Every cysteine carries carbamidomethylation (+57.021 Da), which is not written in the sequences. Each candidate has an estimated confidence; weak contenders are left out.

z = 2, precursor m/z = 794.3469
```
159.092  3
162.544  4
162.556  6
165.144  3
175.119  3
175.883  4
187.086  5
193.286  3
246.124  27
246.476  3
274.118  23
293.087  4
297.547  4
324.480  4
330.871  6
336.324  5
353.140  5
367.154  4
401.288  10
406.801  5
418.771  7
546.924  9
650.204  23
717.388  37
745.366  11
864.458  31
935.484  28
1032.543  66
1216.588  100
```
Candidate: SWDS[+79.9663]PAFSNDIIR (99%)
Calculated mass: 1586.6766 Da
Error: +1.6 ppm
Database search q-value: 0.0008
Measured neutral mass: 1586.679 Da
Cleavage: one end was not made by the enzyme
Stretches of unproven order: S1-W2, D3-S4, S8-D10
Matched peaks: 159.092 -> immonium W | 175.119 -> y1 | 246.124 -> a2 | 274.118 -> b2 | 401.288 -> y3 | 717.388 -> y6 | 745.366 -> p-H3PO4²⁺ | 864.458 -> y7 | 935.484 -> y8 | 1032.543 -> y9 | 1216.588 -> y11-H3PO4

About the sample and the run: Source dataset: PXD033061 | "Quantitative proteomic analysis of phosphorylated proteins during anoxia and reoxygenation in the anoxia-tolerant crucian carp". The sample originates from Carassius carassius. The proteins had been digested by trypsin. Measurements were performed with Q Exactive as the instrument.